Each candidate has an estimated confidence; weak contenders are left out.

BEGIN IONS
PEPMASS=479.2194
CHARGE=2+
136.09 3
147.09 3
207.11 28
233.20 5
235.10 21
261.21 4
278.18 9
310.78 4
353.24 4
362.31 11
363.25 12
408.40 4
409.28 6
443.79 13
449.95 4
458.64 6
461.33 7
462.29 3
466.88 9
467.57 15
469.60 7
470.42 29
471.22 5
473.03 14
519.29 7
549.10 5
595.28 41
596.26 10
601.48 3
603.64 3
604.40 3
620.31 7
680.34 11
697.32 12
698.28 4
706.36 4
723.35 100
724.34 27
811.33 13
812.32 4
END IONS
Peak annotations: y1 +K 147.09; y2 +M 278.18; y3 +M 409.28; y4 +W 595.28; y5 +Q 723.35; y5^2 362.31; y6^2 +Y 443.79; b2 +AY 235.10; b3 +Q 363.25; b5 +WM 680.34; b6 +M 811.33; y2-17 261.21; y5-17 706.36; a2 207.11; precursor-18^2 470.42; imm Y 136.09; y4+i 596.26; y5+i 724.34; b6+i 812.32
Putative IDs:
* AYQWMMK (confidence 0.99)
PTMs: none; Elemental formula: C44H64N10O10S2; Mass error: -0.6 ppm; Matched intensity: 73%; Backbone bonds with an ion: 6 of 6; Measured neutral mass: 956.424 Da

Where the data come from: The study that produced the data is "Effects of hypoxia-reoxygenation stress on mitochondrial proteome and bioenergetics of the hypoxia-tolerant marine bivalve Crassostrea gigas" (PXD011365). Species: Magallana gigas. Conditions of this sample: material: gill mitochondria; extract: phosphoprotein-enriched mitochondrial proteins. The peptides result from digestion with trypsin. Fragment m/z values are accurate only to about 0.5.